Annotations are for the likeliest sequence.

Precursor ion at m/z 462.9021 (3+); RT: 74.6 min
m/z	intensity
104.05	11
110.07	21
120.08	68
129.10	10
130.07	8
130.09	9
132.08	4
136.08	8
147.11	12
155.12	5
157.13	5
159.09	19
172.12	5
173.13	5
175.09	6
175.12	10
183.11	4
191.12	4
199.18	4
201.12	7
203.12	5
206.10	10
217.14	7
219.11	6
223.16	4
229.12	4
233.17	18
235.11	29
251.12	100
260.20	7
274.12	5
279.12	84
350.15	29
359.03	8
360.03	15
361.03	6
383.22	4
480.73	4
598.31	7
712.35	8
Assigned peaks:
- immonium H, 110.07
- immonium F, 120.08
- immonium W, 159.09
- y1, 175.12
- a2, 233.17
- y3, 383.22
- y5, 598.31
- y6, 712.35
First choice: FILDWNSQAHR
ID confidence: likely, 65%
Runners-up: something else - long shot, 35%

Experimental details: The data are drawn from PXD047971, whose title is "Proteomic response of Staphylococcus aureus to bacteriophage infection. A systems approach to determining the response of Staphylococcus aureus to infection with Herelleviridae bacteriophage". The sample was obtained from Staphylococcus aureus. Experimental condition: strain: SA191REV (sequence type 239); material: cells; medium: LB. Proteins were digested with trypsin. Mass spectrometer used: Q Exactive HF.